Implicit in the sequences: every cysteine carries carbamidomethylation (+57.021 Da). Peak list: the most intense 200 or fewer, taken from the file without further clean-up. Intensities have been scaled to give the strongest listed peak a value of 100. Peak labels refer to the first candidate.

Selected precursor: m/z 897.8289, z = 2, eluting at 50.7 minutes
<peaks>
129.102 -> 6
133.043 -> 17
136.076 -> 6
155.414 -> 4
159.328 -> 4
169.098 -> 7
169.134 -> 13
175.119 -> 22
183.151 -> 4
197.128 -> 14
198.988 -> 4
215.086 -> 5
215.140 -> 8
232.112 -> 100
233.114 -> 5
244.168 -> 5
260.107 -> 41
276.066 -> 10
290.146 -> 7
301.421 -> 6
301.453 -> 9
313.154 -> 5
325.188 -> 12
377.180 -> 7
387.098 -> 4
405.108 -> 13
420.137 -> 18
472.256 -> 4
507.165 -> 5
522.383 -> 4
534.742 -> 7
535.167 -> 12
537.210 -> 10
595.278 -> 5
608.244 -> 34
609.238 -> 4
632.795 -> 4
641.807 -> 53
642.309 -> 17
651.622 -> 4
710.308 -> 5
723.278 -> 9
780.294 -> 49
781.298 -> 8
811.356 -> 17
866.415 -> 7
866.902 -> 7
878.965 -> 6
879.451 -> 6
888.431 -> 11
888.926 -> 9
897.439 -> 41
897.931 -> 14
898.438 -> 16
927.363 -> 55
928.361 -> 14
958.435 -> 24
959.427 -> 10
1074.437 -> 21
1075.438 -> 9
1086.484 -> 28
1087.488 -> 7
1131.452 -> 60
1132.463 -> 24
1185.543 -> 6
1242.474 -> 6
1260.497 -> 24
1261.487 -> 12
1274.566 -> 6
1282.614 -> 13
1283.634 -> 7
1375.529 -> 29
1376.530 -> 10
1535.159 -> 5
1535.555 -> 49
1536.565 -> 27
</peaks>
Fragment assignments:
y1: 175.119
y2: 290.146
y3: 377.180
y4: 537.210
y5: 608.244
y6: 723.278
y7: 780.294
y8: 927.363
y9: 1074.437
y10: 1131.452
y11: 1260.497
y12: 1375.529
y13: 1535.555
b2: 260.107
b3: 420.137
b4: 535.167
y11-H2O: 1242.474
a1: 133.043
a2: 232.112
internal-CD: 276.066
internal-CDE-H2O: 387.098
internal-CDE: 405.108
a2 M+1: 233.114
y7 M+1: 781.298
y8 M+1: 928.361
y9 M+1: 1075.438
y10 M+1: 1132.463
y12 M+1: 1376.530
y13 M+1: 1536.565
Assignment: CVCDEGFFGDACSDR, probability 99%
Mods: only the fixed ones
Chemical formula: C71H103N21O28S3
Theoretical neutral mass: 1793.6444 Da
Precursor mass error: -0.6 ppm
Matched intensity: 59%
From protein: Tenascin isoform X1 (tnca, A0AB32TRK9)
Precursor neutral mass: 1793.643 Da

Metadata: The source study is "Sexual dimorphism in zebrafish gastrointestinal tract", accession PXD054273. The sample was prepared from Danio rerio. Label-free proteomics of the zebrafish gastrointestinal tract to identify proteins underlying sexual dimorphism in digestion, absorption and drug metabolism. Recorded for this sample: material: gastrointestinal tract. Protease used: trypsin. MS instrument: Q Exactive HF | fragmentation: HCD.